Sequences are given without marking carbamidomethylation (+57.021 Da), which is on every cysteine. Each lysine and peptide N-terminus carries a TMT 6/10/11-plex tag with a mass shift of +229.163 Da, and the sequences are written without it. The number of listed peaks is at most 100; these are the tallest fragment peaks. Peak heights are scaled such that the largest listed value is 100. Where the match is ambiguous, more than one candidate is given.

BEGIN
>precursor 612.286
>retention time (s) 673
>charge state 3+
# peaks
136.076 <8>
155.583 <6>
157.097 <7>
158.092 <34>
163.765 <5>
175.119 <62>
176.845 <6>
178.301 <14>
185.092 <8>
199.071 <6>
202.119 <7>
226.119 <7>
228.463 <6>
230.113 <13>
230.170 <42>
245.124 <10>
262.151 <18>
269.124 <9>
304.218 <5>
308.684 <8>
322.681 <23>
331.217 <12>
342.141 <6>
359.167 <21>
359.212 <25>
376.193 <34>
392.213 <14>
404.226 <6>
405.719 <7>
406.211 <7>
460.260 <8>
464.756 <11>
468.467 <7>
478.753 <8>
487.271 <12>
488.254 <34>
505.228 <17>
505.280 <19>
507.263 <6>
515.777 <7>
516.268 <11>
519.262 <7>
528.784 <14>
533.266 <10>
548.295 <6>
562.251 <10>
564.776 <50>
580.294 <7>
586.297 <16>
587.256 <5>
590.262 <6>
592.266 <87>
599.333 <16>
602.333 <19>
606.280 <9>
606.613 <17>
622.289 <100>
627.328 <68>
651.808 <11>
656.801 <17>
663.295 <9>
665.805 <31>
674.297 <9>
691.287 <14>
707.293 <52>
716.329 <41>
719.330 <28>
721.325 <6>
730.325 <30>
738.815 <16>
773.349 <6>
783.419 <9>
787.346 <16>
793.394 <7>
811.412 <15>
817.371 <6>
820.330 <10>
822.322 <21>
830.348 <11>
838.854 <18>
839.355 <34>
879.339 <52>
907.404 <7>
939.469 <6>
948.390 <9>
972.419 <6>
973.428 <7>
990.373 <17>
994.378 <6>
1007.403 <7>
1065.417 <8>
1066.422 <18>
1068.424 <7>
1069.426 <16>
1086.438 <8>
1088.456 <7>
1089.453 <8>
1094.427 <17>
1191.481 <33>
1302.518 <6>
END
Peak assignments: 175.119 [y1 +R]; 262.151 [y2 +S]; 376.193 [y3 +N]; 592.266 [y5 +SE]; 707.293 [y6 +D]; 822.322 [y7 +D]; 879.339 [y8 +G]; 1007.403 [y9 +Q]; 1094.427 [y10 +S]; 1191.481 [y11 +P]; 674.297 [y12++ +R]; 738.815 [y13++ +E]; 359.212 [b1 +E]; 488.254 [b2 +E]; 322.681 [b3++ +R]; 478.753 [b6++ +PSQ]; 507.263 [b7++ +G]; 564.776 [b8++ +D]; 622.289 [b9++ +D]; 665.805 [b10++ +S]; 730.325 [b11++ +E]; 787.346 [b12++ +N]; 158.092 [y1-NH3]; 245.124 [y2-NH3]; 359.167 [y3-NH3]; 990.373 [y9-NH3]; 627.328 [b3-NH3]; 811.412 [b5-NH3]; 405.719 [b5-H2O++]; 406.211 [b5-NH3++]; 939.469 [b6-NH3]; 656.801 [b10-H2O++]; 721.325 [b11-H2O++]; 331.217 [a1]; 460.260 [a2]; 606.280 [prec-H2O+++]; 606.613 [prec-NH3+++]; 157.097 [int(PS-CO)]; 185.092 [int(PS)]; 230.170 [intact tag]
Likeliest peptide: EERPSQGDDSENSR, probability 99%
PTMs: only the fixed ones
Theoretical neutral mass: 1833.8292 Da
Intensity explained: 62%
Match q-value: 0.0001
Organism: Mus musculus

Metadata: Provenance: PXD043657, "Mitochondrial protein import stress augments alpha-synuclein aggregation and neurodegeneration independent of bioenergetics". Organism of origin: Mus musculus. Sample conditions: material: spinal cord, Triton X-100 insoluble fraction; extract: 0.5% Triton X-100 insoluble fraction. The peptides come from proteins digested with trypsin. Spectra were acquired on Orbitrap Fusion Lumos.